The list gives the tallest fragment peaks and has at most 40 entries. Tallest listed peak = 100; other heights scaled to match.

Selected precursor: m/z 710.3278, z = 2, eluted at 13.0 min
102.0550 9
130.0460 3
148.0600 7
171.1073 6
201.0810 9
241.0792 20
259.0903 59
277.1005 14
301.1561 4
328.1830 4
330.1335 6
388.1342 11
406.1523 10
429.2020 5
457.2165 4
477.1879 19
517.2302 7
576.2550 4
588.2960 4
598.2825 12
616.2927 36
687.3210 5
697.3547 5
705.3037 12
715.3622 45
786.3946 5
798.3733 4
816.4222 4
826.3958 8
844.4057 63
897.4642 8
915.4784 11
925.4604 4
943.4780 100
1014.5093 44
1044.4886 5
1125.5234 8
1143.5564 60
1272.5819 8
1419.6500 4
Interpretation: GSEDKVVEVAEEE
Assignment confidence: 0.99
Formula: C58H94N14O27 | Calculated monoisotopic mass: 1418.6413 Da | Cleavages seen: 8 of 12 | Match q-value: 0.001 | Species: Homo sapiens
Labelled peaks: 102.0550 immonium E | 130.0460 y1-H2O | 148.0600 y1 | 259.0903 y2-H2O | 277.1005 y2 | 328.1830 int(VVE) | 330.1335 int(AEE) | 388.1342 y3-H2O | 406.1523 y3 | 429.2020 int(EVAE) | 477.1879 y4 | 517.2302 b5 | 576.2550 y5 | 588.2960 a6 | 598.2825 b6-H2O | 616.2927 b6 | 697.3547 b7-H2O | 705.3037 y6 | 715.3622 b7 | 816.4222 a8 | 826.3958 b8-H2O | 844.4057 b8 | 915.4784 a9 | 925.4604 b9-H2O | 943.4780 b9 | 1014.5093 b10 | 1125.5234 b11-H2O | 1143.5564 b11 | 1272.5819 b12 | 1419.6500 prec

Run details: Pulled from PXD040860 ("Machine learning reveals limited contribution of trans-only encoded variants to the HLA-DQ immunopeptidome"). Taxonomy: Homo sapiens. Sample conditions: run type: fraction series; strain: IHW09031; material: HLA-homozygous B lymphoblastoid cells; medium: RPMI with 15% fetal bovine serum and sodium pyruvate; extract: HLA-DQ-bound peptides (SPVL3 antibody affinity eluate); fraction: RP-HPLC fraction 18. Enzyme field: none; sample not digested. Measured on TripleTOF 5600.